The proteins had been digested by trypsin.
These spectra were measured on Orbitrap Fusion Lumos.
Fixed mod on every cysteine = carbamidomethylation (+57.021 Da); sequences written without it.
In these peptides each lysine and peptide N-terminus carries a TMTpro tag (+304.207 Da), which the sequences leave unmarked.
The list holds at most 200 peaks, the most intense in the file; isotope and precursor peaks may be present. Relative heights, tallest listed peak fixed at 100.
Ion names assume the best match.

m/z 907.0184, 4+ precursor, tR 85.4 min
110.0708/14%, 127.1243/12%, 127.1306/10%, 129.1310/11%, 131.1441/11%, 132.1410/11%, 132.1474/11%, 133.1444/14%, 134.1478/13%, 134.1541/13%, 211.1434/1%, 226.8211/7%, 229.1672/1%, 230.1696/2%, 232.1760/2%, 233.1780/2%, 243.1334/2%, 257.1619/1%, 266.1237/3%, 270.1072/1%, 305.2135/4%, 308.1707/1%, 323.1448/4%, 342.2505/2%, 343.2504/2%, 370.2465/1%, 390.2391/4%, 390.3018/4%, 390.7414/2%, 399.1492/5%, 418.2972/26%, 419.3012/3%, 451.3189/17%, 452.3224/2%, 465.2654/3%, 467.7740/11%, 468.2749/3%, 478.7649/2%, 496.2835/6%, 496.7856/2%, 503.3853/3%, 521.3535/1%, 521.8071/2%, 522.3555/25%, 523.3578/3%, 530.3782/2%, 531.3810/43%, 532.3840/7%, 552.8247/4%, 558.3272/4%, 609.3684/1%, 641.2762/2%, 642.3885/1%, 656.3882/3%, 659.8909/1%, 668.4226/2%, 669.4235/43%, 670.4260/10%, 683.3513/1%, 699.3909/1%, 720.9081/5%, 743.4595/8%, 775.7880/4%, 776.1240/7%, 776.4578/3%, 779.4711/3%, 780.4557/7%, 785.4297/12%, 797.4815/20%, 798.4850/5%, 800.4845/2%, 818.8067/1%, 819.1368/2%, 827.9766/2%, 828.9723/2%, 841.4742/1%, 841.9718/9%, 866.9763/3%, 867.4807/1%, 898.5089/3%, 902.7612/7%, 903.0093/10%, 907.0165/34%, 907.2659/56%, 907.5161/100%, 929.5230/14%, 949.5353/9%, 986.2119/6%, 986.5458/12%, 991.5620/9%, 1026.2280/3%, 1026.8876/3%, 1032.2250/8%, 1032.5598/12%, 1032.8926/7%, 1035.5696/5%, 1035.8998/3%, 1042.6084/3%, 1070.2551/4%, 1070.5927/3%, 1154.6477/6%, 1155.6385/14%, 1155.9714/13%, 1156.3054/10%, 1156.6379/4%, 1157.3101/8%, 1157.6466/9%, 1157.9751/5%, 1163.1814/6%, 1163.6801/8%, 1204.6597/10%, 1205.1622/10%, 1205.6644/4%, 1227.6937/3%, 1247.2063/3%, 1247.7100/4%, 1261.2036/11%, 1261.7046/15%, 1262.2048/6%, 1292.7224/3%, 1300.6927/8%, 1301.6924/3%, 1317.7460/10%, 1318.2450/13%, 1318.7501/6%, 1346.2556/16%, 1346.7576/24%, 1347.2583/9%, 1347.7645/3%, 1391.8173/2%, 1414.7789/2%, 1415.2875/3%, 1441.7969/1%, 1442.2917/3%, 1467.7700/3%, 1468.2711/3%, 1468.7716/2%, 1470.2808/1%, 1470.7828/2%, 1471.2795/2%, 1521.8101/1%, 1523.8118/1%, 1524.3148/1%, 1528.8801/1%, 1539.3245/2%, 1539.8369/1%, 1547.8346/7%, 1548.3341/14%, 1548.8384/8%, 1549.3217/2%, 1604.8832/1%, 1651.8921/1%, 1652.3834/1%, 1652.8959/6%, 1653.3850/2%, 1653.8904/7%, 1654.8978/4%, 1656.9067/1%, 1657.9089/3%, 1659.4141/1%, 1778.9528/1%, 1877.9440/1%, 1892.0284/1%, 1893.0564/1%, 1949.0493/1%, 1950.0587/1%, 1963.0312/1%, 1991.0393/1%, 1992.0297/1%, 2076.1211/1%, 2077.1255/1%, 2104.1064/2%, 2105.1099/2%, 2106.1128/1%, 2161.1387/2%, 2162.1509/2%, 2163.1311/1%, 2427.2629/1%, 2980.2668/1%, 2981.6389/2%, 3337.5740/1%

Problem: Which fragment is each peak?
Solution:
110.0708  H immonium
127.1243  tag reporter
127.1306  tag reporter
129.1310  tag reporter
131.1441  tag reporter
132.1410  tag reporter
132.1474  tag reporter
133.1444  tag reporter
134.1478  tag reporter
134.1541  tag reporter
211.1434  int IP
243.1334  int EL
266.1237  int HQ
270.1072  int PDG
305.2135  cleaved tag
308.1707  int IGH
323.1448  int GHQ
390.3018  a1
399.1492  int PDGE
418.2972  b1
419.3012  b1 iso1
451.3189  y1
452.3224  y1 iso1
467.7740  y5(2+)
468.2749  y5(2+) iso1
496.2835  y6(2+)
496.7856  y6(2+) iso1
503.3853  a2
522.3555  y2
523.3578  y2 iso1
531.3810  b2
532.3840  b2 iso1
552.8247  y7(2+)
609.3684  y8(2+)
641.2762  int PDGELE
659.8909  y9(2+)
669.4235  y3
670.4260  y3 iso1
743.4595  b4
775.7880  y18(3+)
776.1240  y18(3+) iso1
776.4578  y18(3+) iso2
779.4711  y4-H2O
780.4557  y4-NH3
797.4815  y4
798.4850  y4 iso1
800.4845  b5
818.8067  y19(3+)
819.1368  y19(3+) iso1
866.9763  y13(2+)
867.4807  y13(2+) iso1
902.7612  precursor-NH3(4+)
903.0093  precursor-NH3(4+) iso1
907.0165  precursor(4+)
907.2659  precursor(4+) iso1
907.5161  precursor(4+) iso2
929.5230  b6
986.2119  b24(3+)
986.5458  b24(3+) iso1
991.5620  y6
1032.2250  y25(3+)
1032.5598  y25(3+) iso1
1032.8926  y25(3+) iso2
1042.6084  b7
1163.1814  y18(2+)
1163.6801  y18(2+) iso1
1204.6597  b19(2+)
1205.1622  b19(2+) iso1
1205.6644  b19(2+) iso2
1227.6937  y19(2+)
1261.2036  b20(2+)
1261.7046  b20(2+) iso1
1262.2048  b20(2+) iso2
1300.6927  b9
1301.6924  b9 iso1
1317.7460  b21(2+)
1318.2450  b21(2+) iso1
1318.7501  b21(2+) iso2
1346.2556  b22(2+)
1346.7576  b22(2+) iso1
1347.2583  b22(2+) iso2
1347.7645  b22(2+) iso3
1414.7789  b23(2+)
1415.2875  b23(2+) iso1
1441.7969  y23(2+)
1442.2917  y23(2+) iso1
1539.3245  y25-NH3(2+)
1539.8369  y25-NH3(2+) iso1
1547.8346  y25(2+)
1548.3341  y25(2+) iso1
1548.8384  y25(2+) iso2

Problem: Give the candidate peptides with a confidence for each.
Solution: LIPDGELEEPLIIRPTSETIIGHQFAK (near certain)